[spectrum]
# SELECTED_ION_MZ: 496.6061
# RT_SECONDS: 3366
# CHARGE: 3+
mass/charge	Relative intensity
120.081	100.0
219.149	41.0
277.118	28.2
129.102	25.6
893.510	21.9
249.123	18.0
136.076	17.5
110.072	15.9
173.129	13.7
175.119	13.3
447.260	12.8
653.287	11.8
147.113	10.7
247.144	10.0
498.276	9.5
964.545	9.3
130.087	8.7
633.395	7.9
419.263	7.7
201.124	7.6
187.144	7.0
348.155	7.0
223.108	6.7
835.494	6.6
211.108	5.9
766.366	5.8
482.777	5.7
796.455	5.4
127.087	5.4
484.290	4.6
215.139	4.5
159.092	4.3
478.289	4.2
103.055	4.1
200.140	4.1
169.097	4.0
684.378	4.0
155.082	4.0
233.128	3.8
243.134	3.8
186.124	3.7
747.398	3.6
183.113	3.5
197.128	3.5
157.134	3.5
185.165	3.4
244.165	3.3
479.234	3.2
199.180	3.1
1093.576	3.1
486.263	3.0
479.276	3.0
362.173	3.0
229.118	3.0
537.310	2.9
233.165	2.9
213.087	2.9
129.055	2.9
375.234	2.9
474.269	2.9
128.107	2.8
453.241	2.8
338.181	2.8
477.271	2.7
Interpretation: FVFEAPYTLSGKK as its M+1 isotope, 90%
Modifications: none; Elemental formula: C72H107N15O19; Calculated monoisotopic mass: 1485.7868 Da; Bonds covered: 7 of 12; Observed mass: 1486.796 Da (M+1 peak)
Fragment ions: immonium F = 120.081; y1-H2O = 129.102; y1-NH3 = 130.087; immonium Y = 136.076; y1 = 147.113; AP internal = 169.097; LS-CO internal = 173.129; LS-H2O internal = 183.113; GK internal = 186.124; TL-CO internal = 187.144; TL-H2O internal = 197.128; LS internal = 201.124; TL internal = 215.139; a2 = 219.149; b2 = 247.144; FE-CO internal = 249.123; FE internal = 277.118; FEA internal = 348.155; PYT internal = 362.173; y4 = 419.263; y8++ = 447.260; y9-NH3++ = 474.269; y9++ = 482.777; y6 = 633.395; y7 = 796.455; y8 = 893.510; y9 = 964.545

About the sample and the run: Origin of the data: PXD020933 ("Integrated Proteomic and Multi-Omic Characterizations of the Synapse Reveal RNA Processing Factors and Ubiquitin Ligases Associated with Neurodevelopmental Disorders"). Organisms in this study: Homo sapiens and Mus musculus. Experimental condition: strain: hiPSC-derived induced neurons; material: induced neurons; time: 3 weeks; extract: postsynaptic density fraction. Enzymatic digestion was performed using trypsin. Instrument: Q Exactive (fragmentation by HCD).